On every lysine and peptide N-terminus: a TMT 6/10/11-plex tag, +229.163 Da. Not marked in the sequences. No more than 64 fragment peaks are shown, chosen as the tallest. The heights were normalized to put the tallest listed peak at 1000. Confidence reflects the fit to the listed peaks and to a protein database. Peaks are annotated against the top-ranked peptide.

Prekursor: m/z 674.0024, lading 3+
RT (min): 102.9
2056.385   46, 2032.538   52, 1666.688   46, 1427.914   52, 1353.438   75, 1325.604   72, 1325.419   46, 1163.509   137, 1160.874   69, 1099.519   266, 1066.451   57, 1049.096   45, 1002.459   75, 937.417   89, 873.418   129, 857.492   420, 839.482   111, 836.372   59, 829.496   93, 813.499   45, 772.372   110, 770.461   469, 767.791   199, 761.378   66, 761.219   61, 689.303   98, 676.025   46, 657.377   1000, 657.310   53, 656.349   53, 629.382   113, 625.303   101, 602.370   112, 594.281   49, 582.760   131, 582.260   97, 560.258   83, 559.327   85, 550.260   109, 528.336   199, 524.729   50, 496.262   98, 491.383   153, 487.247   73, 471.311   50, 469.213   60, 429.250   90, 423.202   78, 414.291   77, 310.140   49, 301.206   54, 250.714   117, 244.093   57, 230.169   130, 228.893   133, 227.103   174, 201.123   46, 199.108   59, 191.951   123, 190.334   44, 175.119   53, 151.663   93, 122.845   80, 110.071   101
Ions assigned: immonium H = 110.071 | y1 = 175.119 | internal PE-CO = 199.108 | internal IS = 201.123 | internal PE = 227.103 | intact tag = 230.169 | internal GGE = 244.093 | b1 = 301.206 | b2 = 414.291 | y3 = 423.202 | y7(2+) = 469.213 | b3 = 471.311 | y4-CH4SO = 496.262 | y8-H2O(2+) = 524.729 | b4 = 528.336 | y9-CH4SO(2+) = 550.260 | y4 = 560.258 | y9(2+) = 582.260 | y9(2+) isotope = 582.760 | y5-CH4SO = 625.303 | a5 = 629.382 | b5 = 657.377 | y5 = 689.303 | b6 = 770.461 | y6-CH4SO = 772.372 | a7 = 829.496 | y6 = 836.372 | b7-H2O = 839.482 | b7 = 857.492 | y7-CH4SO = 873.418 | y7 = 937.417 | y8-CH4SO = 1002.459 | y8 = 1066.451 | y9-CH4SO = 1099.519 | y9 = 1163.509
Best match: AIGGEISPETFEHTM(ox)R
Match probability: 99%
Modified residues: oxidation on M15 | Share of listed intensity explained: 69% | Backbone bonds with an ion: 14 of 15 | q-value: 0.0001 | Organism: Lacticaseibacillus rhamnosus

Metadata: The sample derives from Lacticaseibacillus rhamnosus. Sample conditions: strain: BS-Pro-8 (KCTC 15876BP); material: bacterial vesicles (extracellular vesicles and cell-derived vesicles, pooled); method: TMT 6-plex, nano-LC C18, Orbitrap Exploris 480; tmt channels: extracellular vesicles and cell-derived vesicles. Proteolytic enzyme: trypsin. Fragmentation type: HCD.